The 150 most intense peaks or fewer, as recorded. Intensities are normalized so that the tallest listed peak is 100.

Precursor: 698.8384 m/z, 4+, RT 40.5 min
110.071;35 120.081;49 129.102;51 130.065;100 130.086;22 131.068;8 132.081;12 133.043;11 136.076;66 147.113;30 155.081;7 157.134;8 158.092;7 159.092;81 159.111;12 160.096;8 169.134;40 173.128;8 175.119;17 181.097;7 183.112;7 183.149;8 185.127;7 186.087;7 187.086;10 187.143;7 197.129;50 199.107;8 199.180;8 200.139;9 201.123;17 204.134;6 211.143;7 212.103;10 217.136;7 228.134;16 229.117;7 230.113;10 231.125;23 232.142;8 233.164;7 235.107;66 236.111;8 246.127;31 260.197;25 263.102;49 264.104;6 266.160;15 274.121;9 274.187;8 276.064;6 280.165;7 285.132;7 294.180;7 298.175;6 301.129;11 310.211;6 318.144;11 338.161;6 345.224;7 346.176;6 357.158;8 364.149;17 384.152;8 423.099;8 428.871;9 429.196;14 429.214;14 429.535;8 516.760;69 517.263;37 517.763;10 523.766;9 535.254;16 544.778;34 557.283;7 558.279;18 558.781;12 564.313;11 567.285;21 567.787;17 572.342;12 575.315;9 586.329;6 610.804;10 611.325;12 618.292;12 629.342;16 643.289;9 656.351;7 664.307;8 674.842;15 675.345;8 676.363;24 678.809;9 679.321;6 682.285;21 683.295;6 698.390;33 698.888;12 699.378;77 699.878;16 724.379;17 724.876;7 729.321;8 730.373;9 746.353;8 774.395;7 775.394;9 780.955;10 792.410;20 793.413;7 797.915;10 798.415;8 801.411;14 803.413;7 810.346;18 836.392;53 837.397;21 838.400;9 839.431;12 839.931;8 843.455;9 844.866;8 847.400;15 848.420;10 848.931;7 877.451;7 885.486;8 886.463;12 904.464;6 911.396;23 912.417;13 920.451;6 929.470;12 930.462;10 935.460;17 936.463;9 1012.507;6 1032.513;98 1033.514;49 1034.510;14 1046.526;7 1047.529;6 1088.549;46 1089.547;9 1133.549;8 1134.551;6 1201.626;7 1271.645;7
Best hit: KHYTVYPPPHQVFTWTQM(ox)C(cam)DIK - 99%
Error: -0.2 ppm; Matched intensity: 28%; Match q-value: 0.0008; Source protein: Uracil-DNA glycosylase (UNG, P13051); Protein positions: 123-144; Precursor neutral mass: 2791.324 Da; Order not shown by the fragments: K1-H2, Y3-V5, P7-H10, C19-D20
Assignments: y1 at 147.11, y2 at 260.20, y4 at 535.25, y5 at 682.29, y6 at 810.35, y7 at 911.40, b2 at 266.16, b5 at 629.34, b6 at 792.41, b10^2 at 610.80, b11^2 at 674.84, b12^2 at 724.38, b13^2 at 797.92, b14^2 at 848.42, y1-H2O at 129.10, y1-NH3 at 130.09, y5-CH4SO at 618.29, y6-CH4SO at 746.35, y7-CH4SO at 847.40, b5-H2O at 611.33, b6-H2O at 774.40, b14-H2O^2 at 839.43, int M(ox)C(cam)D at 423.10, int PPPHQ at 557.28, int PPPHQV at 656.35, immonium H at 110.07, immonium F at 120.08, immonium C(cam) at 133.04, immonium Y at 136.08, immonium W at 159.09, immonium W 13C at 160.10, b11^2 13C at 675.35, b12^2 13C at 724.88, b6 13C at 793.41, b13^2 13C at 798.42, b14-H2O^2 13C at 839.93

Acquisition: The sample under study is from Homo sapiens. Conditions of this sample: strain: HEK293T; material: cells; genotype: overexpression of Flag-CaMKK2; treatment: pull-down with bait Flag-CaMKK2; extract: anti-Flag immunoprecipitate. The peptides result from digestion with trypsin. Fragmentation by HCD; spectra measured on Q Exactive.